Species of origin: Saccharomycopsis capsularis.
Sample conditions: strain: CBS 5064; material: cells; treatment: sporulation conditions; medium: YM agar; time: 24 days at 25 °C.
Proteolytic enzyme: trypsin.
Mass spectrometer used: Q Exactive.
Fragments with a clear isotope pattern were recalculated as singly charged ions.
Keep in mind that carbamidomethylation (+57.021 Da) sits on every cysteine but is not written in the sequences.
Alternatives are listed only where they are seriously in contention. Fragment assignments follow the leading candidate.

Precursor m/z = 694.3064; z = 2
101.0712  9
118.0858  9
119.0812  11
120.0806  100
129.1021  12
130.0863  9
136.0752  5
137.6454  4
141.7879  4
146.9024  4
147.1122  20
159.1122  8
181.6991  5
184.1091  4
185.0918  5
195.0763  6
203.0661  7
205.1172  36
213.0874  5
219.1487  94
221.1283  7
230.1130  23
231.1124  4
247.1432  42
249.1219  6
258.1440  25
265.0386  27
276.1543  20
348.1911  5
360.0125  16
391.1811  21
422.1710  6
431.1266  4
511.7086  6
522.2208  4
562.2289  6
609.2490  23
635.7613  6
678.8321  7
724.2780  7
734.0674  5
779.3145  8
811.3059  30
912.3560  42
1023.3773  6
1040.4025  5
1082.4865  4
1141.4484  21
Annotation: 120.08 -> imm(F), 219.15 -> a2, 912.36 -> y8, 247.14 -> b2, 811.31 -> y7, 230.11 -> internal TQ, 609.25 -> y5, 1141.45 -> y10, 147.11 -> y1, 129.10 -> y1-H2O, 101.07 -> imm(Q), 130.09 -> y1-NH3, 203.07 -> internal SD, 724.28 -> y6, 221.13 -> internal FT-CO, 635.76 -> y11-H2O 2+, 1023.38 -> y9-NH3, 511.71 -> y9-H2O 2+, 249.12 -> internal FT, 562.23 -> y10-H2O 2+, 348.19 -> b3, 1040.40 -> y9, 522.22 -> y4, 231.11 -> internal FT-H2O
Shortlist:
#1 VFTQTSDSM(+15.99)DP(+15.99)K | moderate